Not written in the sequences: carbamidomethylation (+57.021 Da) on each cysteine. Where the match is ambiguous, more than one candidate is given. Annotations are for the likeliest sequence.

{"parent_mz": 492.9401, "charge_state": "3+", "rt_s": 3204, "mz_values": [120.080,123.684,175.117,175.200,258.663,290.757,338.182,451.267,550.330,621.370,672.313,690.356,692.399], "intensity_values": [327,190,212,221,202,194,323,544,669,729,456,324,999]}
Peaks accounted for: 175.12: y1; 338.18: y2; 451.27: y3; 550.33: y4; 621.37: y5; 692.40: y6; 672.31: b6
Likeliest peptide: LDQDSLIAAVLYR - confident
Modified residues: none | Theoretical neutral mass: 1475.7984 Da | Intensity explained: 73% | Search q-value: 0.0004 | Measured neutral mass: 1475.798 Da | Order taken from the database: L1-L6

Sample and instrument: Digestion protease: trypsin. Spectra were recorded on Orbitrap Exploris 480 using HCD fragmentation.